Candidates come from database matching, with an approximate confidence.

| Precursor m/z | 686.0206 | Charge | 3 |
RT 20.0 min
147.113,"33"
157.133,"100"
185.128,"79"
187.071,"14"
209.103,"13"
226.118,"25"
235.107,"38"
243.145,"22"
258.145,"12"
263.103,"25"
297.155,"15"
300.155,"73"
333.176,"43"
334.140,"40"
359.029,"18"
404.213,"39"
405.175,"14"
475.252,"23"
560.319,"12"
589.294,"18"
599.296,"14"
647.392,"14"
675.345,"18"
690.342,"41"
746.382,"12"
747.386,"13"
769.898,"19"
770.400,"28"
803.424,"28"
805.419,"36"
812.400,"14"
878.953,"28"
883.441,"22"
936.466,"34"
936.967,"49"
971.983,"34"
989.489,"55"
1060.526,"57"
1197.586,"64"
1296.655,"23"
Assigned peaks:
* 147.113 = y1
* 333.176 = y3
* 404.213 = y4
* 475.252 = y5
* 589.294 = y6
* 690.342 = y7
* 803.424 = y8
* 989.489 = y10
* 1060.526 = y11
* 1197.586 = y12
* 599.296 = y12²⁺
* 1296.655 = y13
* 769.898 = y15²⁺
* 805.419 = y16²⁺
* 878.953 = y17²⁺
* 936.466 = y18²⁺
* 971.983 = y19²⁺
* 185.128 = b2
* 300.155 = b3
* 258.145 = y2-H2O
* 675.345 = b13-NH3²⁺
* 157.133 = a2
* 187.071 = int AD
* 209.103 = int HA
* 235.107 = int DF-CO
* 243.145 = int NK
* 263.103 = int DF
* 334.140 = int ADF
* 405.175 = int ADFA
* 770.400 = y15²⁺+i
* 936.967 = y18²⁺+i
Peptide: IADFANKVHAGEITNAAGEK (99%)
Modifications: none
Precursor mass error: +0.7 ppm
Bonds covered: 16 of 19
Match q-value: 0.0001
Protein's organism: Roseburia intestinalis

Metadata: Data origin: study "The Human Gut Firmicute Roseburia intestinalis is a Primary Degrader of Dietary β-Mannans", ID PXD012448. This sample is of Roseburia intestinalis L1-82 origin. Mid-exponential cultures; bead-beating lysis, TCA precipitation, SDS-PAGE cut into five slices, in-gel tryptic digestion, C18 ZipTip desalting; nanoLC-MS/MS on Q Exactive; MaxQuant label-free quantification. Sample details: strain: L1-82; genome: PRJNA30005; medium: YCFA with 0.5% glucose; time: mid-exponential phase. The proteins were cleaved with trypsin. Which instrument and fragmentation? Q Exactive and HCD.